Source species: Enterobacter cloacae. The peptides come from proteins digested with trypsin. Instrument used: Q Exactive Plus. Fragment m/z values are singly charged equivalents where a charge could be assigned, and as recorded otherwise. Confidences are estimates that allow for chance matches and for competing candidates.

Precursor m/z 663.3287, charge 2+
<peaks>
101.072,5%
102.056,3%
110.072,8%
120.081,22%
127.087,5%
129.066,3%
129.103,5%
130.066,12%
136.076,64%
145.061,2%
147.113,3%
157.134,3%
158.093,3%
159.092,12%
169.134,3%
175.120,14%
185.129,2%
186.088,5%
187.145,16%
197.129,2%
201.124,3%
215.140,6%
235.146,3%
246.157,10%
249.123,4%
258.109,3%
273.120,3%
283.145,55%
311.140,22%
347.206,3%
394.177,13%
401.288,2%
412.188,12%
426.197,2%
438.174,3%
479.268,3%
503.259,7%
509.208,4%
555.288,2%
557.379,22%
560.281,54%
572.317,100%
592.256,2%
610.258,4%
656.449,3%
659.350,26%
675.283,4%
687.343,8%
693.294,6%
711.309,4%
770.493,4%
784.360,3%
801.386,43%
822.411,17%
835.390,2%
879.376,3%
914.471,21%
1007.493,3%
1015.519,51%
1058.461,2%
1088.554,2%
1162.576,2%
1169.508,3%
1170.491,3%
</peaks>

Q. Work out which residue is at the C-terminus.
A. R, arginine.

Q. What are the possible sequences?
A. YFTINDPQATR - high

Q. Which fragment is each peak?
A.
m/z 101.07: Q immonium
m/z 120.08: F immonium
m/z 136.08: Y immonium
m/z 158.09: y1-NH3
m/z 175.12: y1
m/z 187.15: int TI-CO
m/z 197.13: int TI-H2O
m/z 215.14: int TI
m/z 249.12: int FT
m/z 283.15: a2
m/z 311.14: b2
m/z 347.21: y3
m/z 394.18: b3-H2O
m/z 412.19: b3
m/z 555.29: y5-NH3
m/z 572.32: y5
m/z 687.34: y6
m/z 784.36: y7-NH3
m/z 801.39: y7
m/z 914.47: y8
m/z 1015.52: y9